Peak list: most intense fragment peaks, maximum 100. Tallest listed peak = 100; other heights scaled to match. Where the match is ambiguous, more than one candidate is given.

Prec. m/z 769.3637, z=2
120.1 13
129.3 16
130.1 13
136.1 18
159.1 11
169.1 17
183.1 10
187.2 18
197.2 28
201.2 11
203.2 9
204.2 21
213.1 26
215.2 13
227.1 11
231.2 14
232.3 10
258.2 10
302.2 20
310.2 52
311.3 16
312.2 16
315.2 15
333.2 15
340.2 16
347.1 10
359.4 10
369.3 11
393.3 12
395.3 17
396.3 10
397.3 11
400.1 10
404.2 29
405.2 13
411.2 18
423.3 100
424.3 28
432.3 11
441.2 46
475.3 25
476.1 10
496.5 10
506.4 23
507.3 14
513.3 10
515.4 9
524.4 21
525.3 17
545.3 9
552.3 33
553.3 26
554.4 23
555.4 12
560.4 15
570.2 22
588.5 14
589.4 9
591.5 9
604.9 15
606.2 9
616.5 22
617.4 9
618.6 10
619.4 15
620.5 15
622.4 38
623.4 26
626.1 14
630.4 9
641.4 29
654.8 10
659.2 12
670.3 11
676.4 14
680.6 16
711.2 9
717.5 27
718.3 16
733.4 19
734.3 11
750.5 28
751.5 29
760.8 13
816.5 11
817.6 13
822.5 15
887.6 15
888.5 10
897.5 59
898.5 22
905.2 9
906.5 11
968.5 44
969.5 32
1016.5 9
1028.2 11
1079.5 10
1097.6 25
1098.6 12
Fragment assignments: 120.1 is immonium F; 187.2 is y2-NH3; 204.2 is y2; 227.1 is b2; 315.2 is y3-H2O; 333.2 is y3; 340.2 is b3; 404.2 is y4; 423.3 is b4-H2O; 441.2 is b4; 475.3 is y5; 476.1 is y5 isotope; 552.3 is b5-H2O; 570.2 is b5; 622.4 is y6; 641.4 is b6; 733.4 is y7-NH3; 734.3 is y7-NH3 isotope; 750.5 is y7; 897.5 is y8; 898.5 is y8 isotope; 968.5 is y9; 969.5 is y9 isotope; 1097.6 is y10; 1098.6 is y10 isotope
Suggested sequence: (-17.03)-QDLTEAFQFAAEGK
Estimated confidence: 99%
Mods: cyclisation to pyroglutamate on the N-terminus
Calculated monoisotopic mass: 1536.7096 Da
Mass error: +2.1 ppm
Explained intensity: 38%
Cleavages seen: 11 of 13
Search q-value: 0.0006
Measured neutral mass: 1536.713 Da

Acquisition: For digestion, trypsin was used. Fragmentation: HCD; instrument: Orbitrap Fusion. Fragments were measured at unit resolution, so match them within 0.5 m/z.